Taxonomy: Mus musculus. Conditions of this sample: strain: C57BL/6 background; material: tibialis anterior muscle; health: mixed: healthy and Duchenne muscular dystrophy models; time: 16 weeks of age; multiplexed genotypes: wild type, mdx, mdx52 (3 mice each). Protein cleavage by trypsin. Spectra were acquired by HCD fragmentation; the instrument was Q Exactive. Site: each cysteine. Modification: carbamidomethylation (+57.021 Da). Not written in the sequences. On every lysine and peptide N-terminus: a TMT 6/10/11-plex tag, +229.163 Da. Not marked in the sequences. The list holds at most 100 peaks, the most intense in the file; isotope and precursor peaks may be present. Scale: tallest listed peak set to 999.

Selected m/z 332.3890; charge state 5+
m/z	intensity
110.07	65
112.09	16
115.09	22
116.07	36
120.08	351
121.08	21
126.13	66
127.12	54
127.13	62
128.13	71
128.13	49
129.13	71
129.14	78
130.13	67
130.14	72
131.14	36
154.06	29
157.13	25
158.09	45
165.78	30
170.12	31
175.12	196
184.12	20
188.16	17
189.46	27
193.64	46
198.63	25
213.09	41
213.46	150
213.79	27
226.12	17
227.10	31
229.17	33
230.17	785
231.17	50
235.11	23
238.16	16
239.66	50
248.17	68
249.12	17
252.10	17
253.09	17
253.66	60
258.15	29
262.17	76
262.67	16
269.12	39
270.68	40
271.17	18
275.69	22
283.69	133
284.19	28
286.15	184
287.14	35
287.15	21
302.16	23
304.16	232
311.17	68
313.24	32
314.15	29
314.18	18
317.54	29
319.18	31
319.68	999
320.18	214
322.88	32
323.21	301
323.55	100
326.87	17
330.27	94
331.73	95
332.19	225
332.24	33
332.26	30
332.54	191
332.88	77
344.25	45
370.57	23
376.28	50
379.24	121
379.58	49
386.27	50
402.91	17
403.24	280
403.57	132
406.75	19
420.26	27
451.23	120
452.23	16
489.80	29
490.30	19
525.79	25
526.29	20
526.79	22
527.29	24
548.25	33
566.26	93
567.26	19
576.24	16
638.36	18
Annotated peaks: 175.12 y1, 304.16 y2, 451.23 y3, 226.12 y3(2+), 566.26 y4, 386.27 b1, 193.64 b1(2+), 262.17 b2(2+), 638.36 b3, 319.68 b3(2+), 213.46 b3(3+), 403.24 b6(3+), 158.09 y1-NH3, 286.15 y2-H2O, 287.14 y2-NH3, 548.25 y4-H2O, 253.66 b2-NH3(2+), 311.17 b3-NH3(2+), 489.80 b4-NH3(2+), 213.09 internal PD, 253.09 internal HD, 110.07 immonium H, 112.09 immonium R-NH3, 120.08 immonium F, 230.17 cleaved tag, 126.13 reporter ion, 127.12 reporter ion, 127.13 reporter ion, 128.13 reporter ion, 128.13 reporter ion, 129.13 reporter ion, 129.14 reporter ion, 130.13 reporter ion, 130.14 reporter ion, 131.14 reporter ion, 121.08 immonium F+i, 213.79 b3(3+)+i, 231.17 cleaved tag+i, 262.67 b2(2+)+i, 287.15 y2-H2O+i, 320.18 b3(2+)+i, 403.57 b6(3+)+i, 452.23 y3+i, 490.30 b4-NH3(2+)+i, 567.26 y4+i
Interpretation: RHDKPDFER, high
Mods: only the fixed ones
Chemical formula: C67[13C]8H118N20[15N]2O20
Calculated mass: 1656.9102 Da
Matched intensity: 66%
Bonds covered: 7 of 8
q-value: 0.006
Protein: Titin (Ttn, A2ASS6)
Location: 17124-17132
Protein's organism: Mus musculus
Order not shown by the fragments: K4-P5